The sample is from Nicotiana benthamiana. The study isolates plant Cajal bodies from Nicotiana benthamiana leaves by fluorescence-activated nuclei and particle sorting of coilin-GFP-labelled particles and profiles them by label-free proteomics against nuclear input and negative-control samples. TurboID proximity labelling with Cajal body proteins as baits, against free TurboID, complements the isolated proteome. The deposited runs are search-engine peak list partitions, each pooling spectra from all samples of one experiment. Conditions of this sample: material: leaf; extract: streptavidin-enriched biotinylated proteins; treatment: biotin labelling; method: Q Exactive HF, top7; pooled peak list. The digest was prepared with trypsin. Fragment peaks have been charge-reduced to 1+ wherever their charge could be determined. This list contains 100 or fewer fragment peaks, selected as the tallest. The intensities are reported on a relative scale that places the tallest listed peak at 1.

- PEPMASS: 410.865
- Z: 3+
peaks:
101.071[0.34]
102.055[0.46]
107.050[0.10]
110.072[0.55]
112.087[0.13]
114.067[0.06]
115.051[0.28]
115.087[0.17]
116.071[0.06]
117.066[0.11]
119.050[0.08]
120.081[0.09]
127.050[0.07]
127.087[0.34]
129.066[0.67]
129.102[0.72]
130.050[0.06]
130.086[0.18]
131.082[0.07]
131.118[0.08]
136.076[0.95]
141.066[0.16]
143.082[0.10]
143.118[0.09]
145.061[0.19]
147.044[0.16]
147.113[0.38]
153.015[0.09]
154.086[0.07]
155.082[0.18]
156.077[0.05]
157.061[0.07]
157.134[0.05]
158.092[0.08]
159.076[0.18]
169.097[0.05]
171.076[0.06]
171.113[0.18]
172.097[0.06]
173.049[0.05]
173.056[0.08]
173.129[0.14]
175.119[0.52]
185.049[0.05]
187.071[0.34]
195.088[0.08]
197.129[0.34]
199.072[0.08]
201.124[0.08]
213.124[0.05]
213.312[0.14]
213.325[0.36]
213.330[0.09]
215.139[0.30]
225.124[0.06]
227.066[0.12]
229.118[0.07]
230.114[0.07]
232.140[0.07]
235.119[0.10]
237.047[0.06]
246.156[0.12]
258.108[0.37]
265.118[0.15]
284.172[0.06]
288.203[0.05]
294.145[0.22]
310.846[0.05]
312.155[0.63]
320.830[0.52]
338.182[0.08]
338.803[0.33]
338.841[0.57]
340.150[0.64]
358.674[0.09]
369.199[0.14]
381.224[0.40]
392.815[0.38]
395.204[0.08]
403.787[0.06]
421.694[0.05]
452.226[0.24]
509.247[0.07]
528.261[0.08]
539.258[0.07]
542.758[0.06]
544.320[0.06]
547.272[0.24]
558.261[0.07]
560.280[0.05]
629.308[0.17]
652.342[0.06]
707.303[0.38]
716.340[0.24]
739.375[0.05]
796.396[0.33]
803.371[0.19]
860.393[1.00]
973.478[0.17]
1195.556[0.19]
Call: AGEIGSSTM(+15.99)PHK, 0.99
Molecular formula: C50H83N15O19S; Neutral mass: 1229.573 Da
Annotation: 101.071 a2; 102.055 Imm-E; 110.072 Imm-H; 129.066 b2; 129.102 y1-H2O; 130.086 y1-NH3; 147.113 y1; 230.114 a3; 258.108 b3; 284.172 y2; 358.674 y6^2; 381.224 y3; 421.694 y8-H2O^2; 528.261 y4; 542.758 y10-H2O^2; 629.308 y5; 652.342 y6-CH4SO; 716.340 y6; 739.375 y7-CH4SO; 796.396 y8-CH4SO; 803.371 y7; 860.393 y8; 973.478 y9